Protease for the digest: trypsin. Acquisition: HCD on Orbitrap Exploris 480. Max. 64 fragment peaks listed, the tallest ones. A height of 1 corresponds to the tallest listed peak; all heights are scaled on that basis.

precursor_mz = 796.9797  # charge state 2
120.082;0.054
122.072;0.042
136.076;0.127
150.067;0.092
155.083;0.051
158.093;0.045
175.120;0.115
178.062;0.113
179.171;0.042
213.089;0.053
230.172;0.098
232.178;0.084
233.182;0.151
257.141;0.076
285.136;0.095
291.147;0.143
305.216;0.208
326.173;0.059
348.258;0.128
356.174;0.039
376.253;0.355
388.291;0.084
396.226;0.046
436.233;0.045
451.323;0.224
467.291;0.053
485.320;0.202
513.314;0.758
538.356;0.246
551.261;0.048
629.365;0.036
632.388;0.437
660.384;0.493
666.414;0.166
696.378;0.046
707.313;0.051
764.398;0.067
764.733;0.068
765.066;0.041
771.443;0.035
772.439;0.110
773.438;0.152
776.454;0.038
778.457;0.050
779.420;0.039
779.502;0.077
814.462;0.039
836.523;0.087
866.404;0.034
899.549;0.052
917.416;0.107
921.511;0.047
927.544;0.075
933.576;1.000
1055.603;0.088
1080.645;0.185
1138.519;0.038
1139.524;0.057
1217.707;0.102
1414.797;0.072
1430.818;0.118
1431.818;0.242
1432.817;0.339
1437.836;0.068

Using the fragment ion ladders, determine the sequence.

The 2+ precursor at m/z 796.9797 corresponds to a neutral mass of 1591.945 Da.

Series: y; read from: C-terminus; start: water plus a proton (19.018):
y1 451.323: +432.305 = K(+304.21)
y2 538.356: +87.033 = S
y3 666.414: +128.058 = Q
y4 779.502: +113.088 = L/I
y5 836.523: +57.021 = G
y6 933.576: +97.053 = P
y7 1080.645: +147.069 = F
y8 1217.707: +137.062 = H
The last y ion falls 375.25 short of MH+, which corresponds to A with the terminal +304.21

b series, N-terminal residue first, counted from a proton (1.007):
b1 376.253: +375.246 = A with the terminal +304.21
b2 513.314: +137.061 = H
b3 660.384: +147.070 = F
b5 814.462: +154.078 = a gap that could be G + P
b6 927.544: +113.082 = L/I
b7 1055.603: +128.059 = Q
MH+ minus water minus the last b ion: 519.34 = a gap that could be K(+304.21) + S

The matched peptide reads [+304.2071]-AHFPGLQSK[+304.2071] and has a calculated mass of 1591.933 Da. These steps cannot tell L from I.

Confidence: 0.99
Peak annotations: y1 = 451.323, y2 = 538.356, y3 = 666.414, y4 = 779.502, y5 = 836.523, y6 = 933.576, y6^2 = 467.291, y7 = 1080.645, y8 = 1217.707, b1 = 376.253, b2 = 513.314, b3 = 660.384, b5 = 814.462, b6 = 927.544, b7 = 1055.603, a1 = 348.258, a2 = 485.320, a3 = 632.388, a6 = 899.549, internal PG = 155.083, internal HF-28 = 257.141, internal HF = 285.136, internal PGLQ = 396.226, immonium F = 120.082, tag ion = 305.216